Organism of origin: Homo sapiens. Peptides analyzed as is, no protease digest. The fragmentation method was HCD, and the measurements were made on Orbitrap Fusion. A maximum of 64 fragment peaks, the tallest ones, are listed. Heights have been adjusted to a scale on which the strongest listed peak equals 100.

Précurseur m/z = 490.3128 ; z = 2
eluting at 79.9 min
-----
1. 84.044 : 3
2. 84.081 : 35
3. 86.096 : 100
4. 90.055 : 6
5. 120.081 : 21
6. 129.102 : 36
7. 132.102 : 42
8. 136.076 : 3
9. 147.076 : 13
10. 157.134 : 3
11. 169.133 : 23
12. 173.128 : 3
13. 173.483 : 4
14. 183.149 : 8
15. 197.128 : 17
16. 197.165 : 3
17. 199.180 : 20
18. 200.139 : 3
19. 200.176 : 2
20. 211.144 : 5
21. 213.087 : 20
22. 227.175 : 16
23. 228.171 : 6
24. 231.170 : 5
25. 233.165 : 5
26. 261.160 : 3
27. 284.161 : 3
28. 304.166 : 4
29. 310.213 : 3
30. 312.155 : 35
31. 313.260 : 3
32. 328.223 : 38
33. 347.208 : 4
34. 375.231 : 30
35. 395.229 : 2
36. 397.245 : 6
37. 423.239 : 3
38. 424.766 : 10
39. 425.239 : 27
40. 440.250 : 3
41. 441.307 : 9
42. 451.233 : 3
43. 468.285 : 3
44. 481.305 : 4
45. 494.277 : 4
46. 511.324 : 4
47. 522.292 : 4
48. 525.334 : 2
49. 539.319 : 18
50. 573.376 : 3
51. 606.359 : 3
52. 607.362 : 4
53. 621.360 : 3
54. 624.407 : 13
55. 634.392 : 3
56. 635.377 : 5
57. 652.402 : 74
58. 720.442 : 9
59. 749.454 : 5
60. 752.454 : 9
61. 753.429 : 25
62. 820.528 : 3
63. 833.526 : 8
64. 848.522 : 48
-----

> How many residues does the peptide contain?
9 residues in total.

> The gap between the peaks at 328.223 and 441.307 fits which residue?
The spacing comes out at 113.084. That corresponds to leucine or isoleucine (L/I), residue mass 113.084.

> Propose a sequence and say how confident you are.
{"KVPDVLPVL": "near certain, 99%"}

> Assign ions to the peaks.
84.081 Imm-K-NH3, 86.096 Imm-L/I, 132.102 y1, 169.133 int. VP-CO, 197.128 int. VP, 200.176 a2, 211.144 b2-NH3, 213.087 int. PD, 228.171 b2, 231.170 y2, 261.160 b5-H2O++, 310.213 y3-H2O, 312.155 int. VPD, 328.223 y3, 375.231 b7++, 424.766 b8++, 425.239 int. PDVL, 440.250 b4, 441.307 y4, 481.305 precursor-H2O++, 511.324 a5, 522.292 b5-NH3, 539.319 b5, 621.360 int. PDVLPV, 624.407 a6, 634.392 b6-H2O, 635.377 b6-NH3, 652.402 b6, 749.454 b7, 752.454 y7, 820.528 a8, 848.522 b8